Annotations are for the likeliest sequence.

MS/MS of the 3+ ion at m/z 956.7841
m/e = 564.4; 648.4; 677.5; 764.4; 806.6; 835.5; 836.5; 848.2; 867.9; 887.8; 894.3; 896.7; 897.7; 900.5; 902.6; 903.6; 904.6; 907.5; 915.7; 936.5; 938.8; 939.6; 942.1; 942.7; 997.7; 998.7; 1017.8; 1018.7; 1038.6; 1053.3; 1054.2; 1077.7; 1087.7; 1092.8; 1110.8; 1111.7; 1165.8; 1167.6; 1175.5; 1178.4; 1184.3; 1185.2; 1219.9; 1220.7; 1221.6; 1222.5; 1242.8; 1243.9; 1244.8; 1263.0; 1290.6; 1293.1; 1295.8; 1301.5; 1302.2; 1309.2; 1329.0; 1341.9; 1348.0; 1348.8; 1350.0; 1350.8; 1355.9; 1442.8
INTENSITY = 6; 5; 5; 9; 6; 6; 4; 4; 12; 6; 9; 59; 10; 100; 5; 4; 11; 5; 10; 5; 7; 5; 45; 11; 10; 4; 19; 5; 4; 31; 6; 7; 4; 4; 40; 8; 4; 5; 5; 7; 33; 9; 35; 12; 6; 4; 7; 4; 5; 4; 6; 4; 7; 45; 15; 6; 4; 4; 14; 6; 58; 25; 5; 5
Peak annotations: y22^3+ 900.5 | y14^2+ 896.7 | y22^2+ 1350.0 | y21^2+ 1301.5 | y18^2+ 1110.8 | y20^2+ 1219.9 | y19^2+ 1184.3 | y17^2+ 1053.3 | y16^2+ 1017.8 | b22^2+ 1348.0 | y21^3+ 867.9 | b6 764.4 | y22-H2O^3+ 894.3 | b9 1077.7 | y10 1295.8 | b7 835.5 | y4 564.4 | y9 1167.6 | y5 677.5 | y8 1038.6 | b7 M+1 836.5
Proposed sequence: (cam)-LPYAFDALEPHFDKETMEIHHDR
Reliability: 80%
Other contenders: nothing close

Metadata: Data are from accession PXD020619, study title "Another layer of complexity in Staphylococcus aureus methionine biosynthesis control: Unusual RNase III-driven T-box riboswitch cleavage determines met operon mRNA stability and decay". Biological source: Staphylococcus aureus subsp. aureus str. Newman. Conditions of this sample: strain: Newman; material: cells; medium: chemically defined medium without methionine; treatment: methionine addition after methionine deprivation; dose: 10 mM methionine; time: 240 min after methionine addition; method: Orbitrap Elite, label-free. The proteins had been digested by trypsin. Fragmentation: CID. Fragment m/z values are accurate only to about 0.5.